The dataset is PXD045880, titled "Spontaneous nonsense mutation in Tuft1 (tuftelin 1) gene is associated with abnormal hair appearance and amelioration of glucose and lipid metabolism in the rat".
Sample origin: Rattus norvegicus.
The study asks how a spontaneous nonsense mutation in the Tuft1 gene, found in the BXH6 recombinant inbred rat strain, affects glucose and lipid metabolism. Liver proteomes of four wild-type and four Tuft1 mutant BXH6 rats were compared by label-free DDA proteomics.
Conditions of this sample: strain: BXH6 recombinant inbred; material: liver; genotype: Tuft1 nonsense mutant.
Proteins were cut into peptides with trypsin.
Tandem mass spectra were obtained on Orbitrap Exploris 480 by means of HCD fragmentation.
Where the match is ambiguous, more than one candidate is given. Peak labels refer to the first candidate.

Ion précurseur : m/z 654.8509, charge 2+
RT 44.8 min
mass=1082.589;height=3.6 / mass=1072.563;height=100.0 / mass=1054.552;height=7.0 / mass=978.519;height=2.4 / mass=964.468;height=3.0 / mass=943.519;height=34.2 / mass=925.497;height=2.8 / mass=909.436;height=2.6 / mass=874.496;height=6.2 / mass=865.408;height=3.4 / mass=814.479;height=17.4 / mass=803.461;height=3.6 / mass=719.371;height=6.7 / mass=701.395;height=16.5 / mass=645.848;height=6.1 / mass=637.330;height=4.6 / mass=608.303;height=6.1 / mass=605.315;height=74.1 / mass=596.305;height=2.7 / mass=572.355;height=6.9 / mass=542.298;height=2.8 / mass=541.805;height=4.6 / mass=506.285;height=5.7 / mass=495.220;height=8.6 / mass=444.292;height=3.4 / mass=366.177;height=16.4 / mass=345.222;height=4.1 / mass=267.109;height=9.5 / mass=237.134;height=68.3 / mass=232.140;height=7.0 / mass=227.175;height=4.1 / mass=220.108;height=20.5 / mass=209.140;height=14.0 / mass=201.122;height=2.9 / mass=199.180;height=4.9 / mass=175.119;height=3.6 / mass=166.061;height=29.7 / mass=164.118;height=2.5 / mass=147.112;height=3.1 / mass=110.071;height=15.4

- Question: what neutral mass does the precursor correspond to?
  Taking the proton mass 1.00728 off the m/z and then multiplying by 2 gives 1307.687 Da.

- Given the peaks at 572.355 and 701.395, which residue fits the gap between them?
  The residue matching the gap of 129.040 is glutamate (E), residue mass 129.043.

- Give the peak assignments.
  175.119 is y1, 232.140 is y2, 345.222 is y3, 444.292 is y4, 572.355 is y5, 701.395 is y6, 814.479 is y7, 943.519 is y8, 1072.563 is y9, 605.315 is y10++, 237.134 is b2, 366.177 is b3, 495.220 is b4, 608.303 is b5, 865.408 is b7, 964.468 is b8, 1054.552 is y9-H2O, 596.305 is y10-H2O++, 209.140 is a2, 645.848 is p-H2O++, 267.109 is int(HE), 110.071 is Imm-H

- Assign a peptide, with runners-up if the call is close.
  1. VHEEIEQVIGR (0.99)

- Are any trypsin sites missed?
  None present.

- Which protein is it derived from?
  Cytochrome P450 2A1 (Cyp2a1, P11711), residues 325 to 335 (shared; other genes: 1).

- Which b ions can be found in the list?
  b2, b3, b4, b5, b7 and b8.

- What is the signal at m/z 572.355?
  The signal at m/z 572.355 is annotated y5: the last 5 residues (QVIGR), charge 1+.